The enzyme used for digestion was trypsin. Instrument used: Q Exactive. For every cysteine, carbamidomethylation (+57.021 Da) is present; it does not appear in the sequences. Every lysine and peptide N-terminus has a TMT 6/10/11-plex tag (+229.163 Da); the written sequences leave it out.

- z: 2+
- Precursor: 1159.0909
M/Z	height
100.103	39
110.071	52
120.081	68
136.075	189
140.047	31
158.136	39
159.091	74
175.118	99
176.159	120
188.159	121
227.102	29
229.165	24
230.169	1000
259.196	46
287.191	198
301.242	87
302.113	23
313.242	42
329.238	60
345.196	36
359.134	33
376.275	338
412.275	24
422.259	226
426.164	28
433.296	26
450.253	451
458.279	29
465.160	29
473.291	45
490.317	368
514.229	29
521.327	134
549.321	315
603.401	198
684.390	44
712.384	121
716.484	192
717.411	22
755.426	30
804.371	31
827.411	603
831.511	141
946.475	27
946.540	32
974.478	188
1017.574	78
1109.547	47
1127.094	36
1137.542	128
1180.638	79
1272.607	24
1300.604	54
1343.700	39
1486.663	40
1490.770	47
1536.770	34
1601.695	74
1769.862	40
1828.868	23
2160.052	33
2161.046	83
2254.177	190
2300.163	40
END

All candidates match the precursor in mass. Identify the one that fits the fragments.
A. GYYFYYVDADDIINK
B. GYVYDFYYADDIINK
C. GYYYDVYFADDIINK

GYVYDFYYADDIINK, listed as B.

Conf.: secure
Labelled peaks: 230.17 [intact tag], 827.41 [b5], 450.25 [b2], 490.32 [y2], 376.28 [y1], 549.32 [b3], 422.26 [a2], 603.40 [y3], 287.19 [b1], 716.48 [y4], 136.08 [immonium Y], 974.48 [b6], 831.51 [y5], 521.33 [a3], 1137.54 [b7], 712.38 [b4], 1180.64 [y8], 1017.57 [y7], 1601.70 [b11], 120.08 [immonium F], 1300.60 [b8], 1109.55 [a7], 1490.77 [y10], 259.20 [a1], 473.29 [y2-NH3], 684.39 [a4], 1486.66 [b10], 1343.70 [y9], 946.54 [y6], 465.16 [internal YADD], 426.16 [internal YDF], 1272.61 [a8]